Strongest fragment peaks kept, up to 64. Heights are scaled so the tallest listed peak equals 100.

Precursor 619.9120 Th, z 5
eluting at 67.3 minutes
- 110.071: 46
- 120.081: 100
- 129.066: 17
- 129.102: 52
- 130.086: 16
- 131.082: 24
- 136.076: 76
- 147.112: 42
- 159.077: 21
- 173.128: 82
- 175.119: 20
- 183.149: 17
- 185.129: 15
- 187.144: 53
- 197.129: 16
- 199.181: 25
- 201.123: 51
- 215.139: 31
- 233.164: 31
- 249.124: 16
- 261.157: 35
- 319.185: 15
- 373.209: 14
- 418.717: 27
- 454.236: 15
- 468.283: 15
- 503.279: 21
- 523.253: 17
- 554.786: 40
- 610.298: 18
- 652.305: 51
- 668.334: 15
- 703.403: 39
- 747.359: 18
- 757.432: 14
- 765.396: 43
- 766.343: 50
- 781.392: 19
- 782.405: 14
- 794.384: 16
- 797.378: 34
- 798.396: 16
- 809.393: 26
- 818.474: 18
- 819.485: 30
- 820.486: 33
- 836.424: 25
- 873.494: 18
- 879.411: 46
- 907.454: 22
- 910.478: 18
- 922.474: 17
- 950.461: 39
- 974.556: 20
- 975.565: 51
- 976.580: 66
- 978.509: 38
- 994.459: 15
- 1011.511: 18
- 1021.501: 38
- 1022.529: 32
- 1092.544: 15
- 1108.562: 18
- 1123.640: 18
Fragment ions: imm. H = 110.071; imm. F = 120.081; y1-H2O = 129.102; y1-NH3 = 130.086; a2 = 131.082; imm. Y = 136.076; y1 = 147.112; b2 = 159.077; b4 = 373.209; b5-H2O = 468.283; y9^2 = 554.786; y5 = 668.334; b14-NH3^2 = 782.405; y6 = 797.378; y8 = 1011.511; y9 = 1108.562
Candidate sequences:
#1 SALTIQLIQNHFVDEYDPTIEDSYRK	highly likely
Modified residues: none
Chemical formula: C138H211N35O46
Precursor error: -0.4 ppm
Share of listed intensity explained: 28%
Precursor neutral mass: 3094.524 Da
Apparently also in the isolation window: GHTGIGELAAALNEFDNK (3+, m/z 619.64): y2 = 261.157; y4 = 523.253; b7 = 652.305; b9 = 836.424; y8 = 950.461; y9 = 1021.501

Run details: Organisms in this study: Homo sapiens and Mus musculus. Recorded for this sample: strain: C57BL/6; material: cerebellum; genotype: wild type; extract: whole tissue lysate (8 M urea); method: Orbitrap Exploris 480. Digested with trypsin. Fragmentation technique: HCD.